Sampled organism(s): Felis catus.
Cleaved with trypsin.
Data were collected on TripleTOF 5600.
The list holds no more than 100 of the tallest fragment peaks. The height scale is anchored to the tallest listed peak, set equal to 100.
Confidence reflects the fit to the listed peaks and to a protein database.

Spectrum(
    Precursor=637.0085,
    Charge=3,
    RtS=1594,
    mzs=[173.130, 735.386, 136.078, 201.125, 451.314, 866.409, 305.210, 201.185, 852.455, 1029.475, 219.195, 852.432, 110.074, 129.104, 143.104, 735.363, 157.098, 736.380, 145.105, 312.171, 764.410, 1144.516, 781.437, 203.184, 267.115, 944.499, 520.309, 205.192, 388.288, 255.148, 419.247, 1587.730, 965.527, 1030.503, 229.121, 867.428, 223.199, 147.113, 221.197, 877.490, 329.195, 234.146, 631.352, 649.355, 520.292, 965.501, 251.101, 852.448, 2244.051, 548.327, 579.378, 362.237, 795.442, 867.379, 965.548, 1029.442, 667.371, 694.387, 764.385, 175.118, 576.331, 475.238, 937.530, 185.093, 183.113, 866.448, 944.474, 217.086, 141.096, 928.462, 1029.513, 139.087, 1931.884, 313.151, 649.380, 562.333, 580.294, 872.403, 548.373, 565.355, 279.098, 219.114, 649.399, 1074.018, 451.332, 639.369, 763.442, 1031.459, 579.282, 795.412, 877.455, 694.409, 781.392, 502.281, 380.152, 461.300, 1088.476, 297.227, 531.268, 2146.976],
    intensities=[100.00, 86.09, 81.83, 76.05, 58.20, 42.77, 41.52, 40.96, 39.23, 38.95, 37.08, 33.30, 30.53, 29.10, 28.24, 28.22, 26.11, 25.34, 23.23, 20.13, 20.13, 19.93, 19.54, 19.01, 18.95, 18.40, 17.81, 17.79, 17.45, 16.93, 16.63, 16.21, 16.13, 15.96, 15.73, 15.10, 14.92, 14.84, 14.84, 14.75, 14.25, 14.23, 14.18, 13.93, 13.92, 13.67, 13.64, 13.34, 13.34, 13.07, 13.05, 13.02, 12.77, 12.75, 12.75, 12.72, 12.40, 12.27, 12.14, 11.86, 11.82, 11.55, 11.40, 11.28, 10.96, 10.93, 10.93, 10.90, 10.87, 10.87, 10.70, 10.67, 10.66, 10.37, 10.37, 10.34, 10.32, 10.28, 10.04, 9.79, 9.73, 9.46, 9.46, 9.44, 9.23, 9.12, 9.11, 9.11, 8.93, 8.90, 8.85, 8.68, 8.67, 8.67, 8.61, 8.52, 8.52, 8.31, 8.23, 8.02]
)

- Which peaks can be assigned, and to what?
  y1	451.314
y2	579.378
y3	694.409
y4	781.437
y5	944.499
b2	520.309
b3	667.371
b4	795.442
b5	852.455
b6	965.527
y4-NH3	764.410
y6-H2O 2+	520.292
b3-H2O	649.355
a3	639.369
immonium Y	136.078

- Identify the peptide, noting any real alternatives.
  (+304.21)-NTFQGIYSDQK(+304.21), 0.99

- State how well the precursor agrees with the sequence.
  m/z (calc) = 637.0140; error = -8.7 ppm.

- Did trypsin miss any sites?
  No.

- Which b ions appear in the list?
  b2, b3, b4, b5 and b6.